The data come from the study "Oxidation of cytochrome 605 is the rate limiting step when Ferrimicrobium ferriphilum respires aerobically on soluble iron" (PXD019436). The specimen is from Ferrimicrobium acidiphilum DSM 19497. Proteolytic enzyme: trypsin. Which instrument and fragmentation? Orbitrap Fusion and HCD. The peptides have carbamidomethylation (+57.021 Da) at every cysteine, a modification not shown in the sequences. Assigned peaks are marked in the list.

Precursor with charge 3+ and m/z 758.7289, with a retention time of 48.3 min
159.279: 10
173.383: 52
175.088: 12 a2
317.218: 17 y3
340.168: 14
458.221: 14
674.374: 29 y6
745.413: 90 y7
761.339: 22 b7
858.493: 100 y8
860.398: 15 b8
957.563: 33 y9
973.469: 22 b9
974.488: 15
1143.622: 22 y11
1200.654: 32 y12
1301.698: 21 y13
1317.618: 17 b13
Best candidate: AMLQDMAVLTGGQ[Deamidated]VIAEEVGLK
Match probability: 85%
Alternative assignments: none
Modifications: deamidation on Q13 | Calculated monoisotopic mass: 2273.1647 Da | Precursor mass error: +0.1 ppm | Matched intensity: 81% | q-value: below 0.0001 | Source protein: Chaperonin GroEL (groEL2, A0A0D8FX83) | Location: 285-306 | Protein's organism: Ferrimicrobium acidiphilum | Neutral mass: 2273.165 Da